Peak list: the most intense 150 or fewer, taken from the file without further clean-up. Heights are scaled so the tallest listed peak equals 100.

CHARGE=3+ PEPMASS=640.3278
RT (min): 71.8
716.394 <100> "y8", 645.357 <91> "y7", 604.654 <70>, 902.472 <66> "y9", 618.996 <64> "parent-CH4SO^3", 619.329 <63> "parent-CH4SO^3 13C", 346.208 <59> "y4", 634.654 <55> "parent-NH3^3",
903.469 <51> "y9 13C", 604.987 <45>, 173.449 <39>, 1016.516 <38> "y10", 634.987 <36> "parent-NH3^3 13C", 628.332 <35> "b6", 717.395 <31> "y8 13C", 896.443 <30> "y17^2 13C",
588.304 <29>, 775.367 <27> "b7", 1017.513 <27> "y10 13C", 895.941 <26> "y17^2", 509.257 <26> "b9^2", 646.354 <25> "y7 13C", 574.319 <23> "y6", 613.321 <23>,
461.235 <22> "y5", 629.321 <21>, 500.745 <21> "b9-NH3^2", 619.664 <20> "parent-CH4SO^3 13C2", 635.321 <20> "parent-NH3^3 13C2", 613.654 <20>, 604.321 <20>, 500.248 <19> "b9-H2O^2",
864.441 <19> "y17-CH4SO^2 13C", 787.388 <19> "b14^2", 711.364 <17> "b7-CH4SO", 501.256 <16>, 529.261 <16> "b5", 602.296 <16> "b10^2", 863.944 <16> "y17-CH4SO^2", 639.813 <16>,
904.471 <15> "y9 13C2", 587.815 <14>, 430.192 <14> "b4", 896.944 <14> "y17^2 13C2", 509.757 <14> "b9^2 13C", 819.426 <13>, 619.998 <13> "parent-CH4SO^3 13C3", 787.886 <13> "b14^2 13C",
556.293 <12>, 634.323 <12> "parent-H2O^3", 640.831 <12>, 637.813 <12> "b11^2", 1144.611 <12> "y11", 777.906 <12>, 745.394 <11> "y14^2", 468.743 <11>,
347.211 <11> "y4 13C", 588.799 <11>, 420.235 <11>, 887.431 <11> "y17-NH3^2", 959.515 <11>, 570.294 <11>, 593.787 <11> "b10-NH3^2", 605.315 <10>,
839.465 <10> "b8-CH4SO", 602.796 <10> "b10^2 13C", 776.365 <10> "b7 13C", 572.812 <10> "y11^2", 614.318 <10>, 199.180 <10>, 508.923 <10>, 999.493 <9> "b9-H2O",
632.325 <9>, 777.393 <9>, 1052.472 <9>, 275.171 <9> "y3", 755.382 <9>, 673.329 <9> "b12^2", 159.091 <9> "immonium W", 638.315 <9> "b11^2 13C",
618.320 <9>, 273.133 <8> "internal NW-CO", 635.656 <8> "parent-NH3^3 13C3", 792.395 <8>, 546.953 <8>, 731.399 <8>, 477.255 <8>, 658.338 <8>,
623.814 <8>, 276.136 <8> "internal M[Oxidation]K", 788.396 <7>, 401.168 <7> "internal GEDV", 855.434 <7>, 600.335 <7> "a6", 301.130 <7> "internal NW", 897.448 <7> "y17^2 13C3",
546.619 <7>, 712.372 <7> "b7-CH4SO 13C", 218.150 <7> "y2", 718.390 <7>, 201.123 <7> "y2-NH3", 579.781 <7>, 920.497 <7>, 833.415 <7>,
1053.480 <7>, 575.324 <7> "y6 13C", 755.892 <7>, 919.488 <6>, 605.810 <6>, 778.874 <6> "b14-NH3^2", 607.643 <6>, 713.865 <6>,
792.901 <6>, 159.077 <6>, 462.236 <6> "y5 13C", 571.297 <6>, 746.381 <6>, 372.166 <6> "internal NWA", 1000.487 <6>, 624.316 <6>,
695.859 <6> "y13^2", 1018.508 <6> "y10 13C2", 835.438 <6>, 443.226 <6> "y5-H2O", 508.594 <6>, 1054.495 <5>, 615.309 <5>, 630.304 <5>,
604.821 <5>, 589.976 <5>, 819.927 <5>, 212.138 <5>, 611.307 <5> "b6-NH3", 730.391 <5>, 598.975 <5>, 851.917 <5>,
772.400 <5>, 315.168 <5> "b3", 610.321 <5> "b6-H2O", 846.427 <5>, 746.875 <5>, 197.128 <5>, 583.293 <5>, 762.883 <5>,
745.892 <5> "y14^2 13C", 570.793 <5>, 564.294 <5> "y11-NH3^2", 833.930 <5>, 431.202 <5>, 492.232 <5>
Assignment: KGEDVVM[Oxidation]KNWAAIDAGAK
Chance of being right: 0.99
PTMs: oxidation on M7
Chemical formula: C83H135N23O27S
Calculated mass: 1917.9618 Da
Mass error: -0.1 ppm
Bond coverage: 15 of 17
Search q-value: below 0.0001

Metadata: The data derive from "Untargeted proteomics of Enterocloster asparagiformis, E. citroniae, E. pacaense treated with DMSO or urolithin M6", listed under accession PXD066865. Experimental condition: material: cell lysate; treatment: vehicle (DMSO); time: 4 h. Protease for the digest: trypsin. Measured on Orbitrap Fusion.